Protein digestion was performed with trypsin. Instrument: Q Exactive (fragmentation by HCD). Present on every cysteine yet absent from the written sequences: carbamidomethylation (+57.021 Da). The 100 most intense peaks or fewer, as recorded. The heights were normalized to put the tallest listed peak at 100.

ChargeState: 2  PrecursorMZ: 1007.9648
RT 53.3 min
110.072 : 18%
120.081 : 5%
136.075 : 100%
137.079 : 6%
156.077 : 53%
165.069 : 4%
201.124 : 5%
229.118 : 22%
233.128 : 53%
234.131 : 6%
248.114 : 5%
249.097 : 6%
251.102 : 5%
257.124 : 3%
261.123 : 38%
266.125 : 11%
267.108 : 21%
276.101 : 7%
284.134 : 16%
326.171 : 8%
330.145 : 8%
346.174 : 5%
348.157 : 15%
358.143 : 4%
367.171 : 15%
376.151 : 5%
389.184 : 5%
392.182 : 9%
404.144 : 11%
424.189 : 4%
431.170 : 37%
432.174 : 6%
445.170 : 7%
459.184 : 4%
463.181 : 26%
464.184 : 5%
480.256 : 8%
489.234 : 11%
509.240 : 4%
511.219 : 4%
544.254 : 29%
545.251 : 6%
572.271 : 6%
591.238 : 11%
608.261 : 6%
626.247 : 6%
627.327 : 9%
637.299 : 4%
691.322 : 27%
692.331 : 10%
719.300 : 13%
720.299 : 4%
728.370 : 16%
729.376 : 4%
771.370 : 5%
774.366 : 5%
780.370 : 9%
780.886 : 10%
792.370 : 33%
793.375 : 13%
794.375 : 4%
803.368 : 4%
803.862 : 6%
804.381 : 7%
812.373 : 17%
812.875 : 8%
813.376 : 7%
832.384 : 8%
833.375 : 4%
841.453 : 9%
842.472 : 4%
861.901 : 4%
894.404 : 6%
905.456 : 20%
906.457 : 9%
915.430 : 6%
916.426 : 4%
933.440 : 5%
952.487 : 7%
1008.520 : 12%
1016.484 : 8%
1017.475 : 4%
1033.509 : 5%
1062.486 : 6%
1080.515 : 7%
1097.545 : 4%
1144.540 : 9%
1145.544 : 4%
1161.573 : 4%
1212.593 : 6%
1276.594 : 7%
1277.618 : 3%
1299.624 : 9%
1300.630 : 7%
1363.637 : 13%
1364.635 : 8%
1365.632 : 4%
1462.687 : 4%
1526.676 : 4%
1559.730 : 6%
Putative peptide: LDYPYSDQQLTFLM(+15.99)QH
Chance of being right: 99%
PTMs: oxidation on M14
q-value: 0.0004
Cleavage: one end was not made by the enzyme
Order not fixed by the main ion series: L1-D2
Peaks accounted for: {"156.077": "y1", "284.134": "y2", "431.170": "y3", "544.254": "y4", "691.322": "y5", "792.370": "y6", "905.456": "y7", "1033.509": "y8", "1161.573": "y9", "1276.594": "y10", "1363.637": "y11", "812.373": "y13 2+", "229.118": "b2", "392.182": "b3", "489.234": "b4", "266.125": "y2-H2O", "267.108": "y2-NH3", "367.171": "y3-CH4SO", "480.256": "y4-CH4SO", "627.327": "y5-CH4SO", "728.370": "y6-CH4SO", "774.366": "y6-H2O", "841.453": "y7-CH4SO", "1016.484": "y8-NH3", "1144.540": "y9-NH3", "1212.593": "y10-CH4SO", "1299.624": "y11-CH4SO", "1462.687": "y12-CH4SO", "803.368": "y13-H2O 2+", "803.862": "y13-NH3 2+", "201.124": "a2", "233.128": "internal YP-CO", "251.102": "internal YS", "257.124": "internal QQ", "261.123": "internal YP", "276.101": "internal M(+15.99)Q", "330.145": "internal PYS-H2O", "348.157": "internal PYS", "376.151": "internal DYP", "389.184": "internal LM(+15.99)Q", "424.189": "internal YPY", "459.184": "internal SDQQ", "463.181": "internal PYSD", "509.240": "internal TFLM(+15.99)", "511.219": "internal YPYS", "591.238": "internal PYSDQ", "719.300": "internal PYSDQQ", "110.072": "imm(H)", "120.081": "imm(F)", "136.075": "imm(Y)", "137.079": "imm(Y) 13C", "234.131": "internal YP-CO 13C", "432.174": "y3 13C", "464.184": "internal PYSD 13C", "692.331": "y5 13C", "720.299": "internal PYSDQQ 13C", "729.376": "y6-CH4SO 13C", "793.375": "y6 13C", "794.375": "y6 13C2", "812.875": "y13 2+ 13C", "813.376": "y13 2+ 13C2", "906.457": "y7 13C", "1145.544": "y9-NH3 13C", "1300.630": "y11-CH4SO 13C", "1364.635": "y11 13C", "1365.632": "y11 13C2"}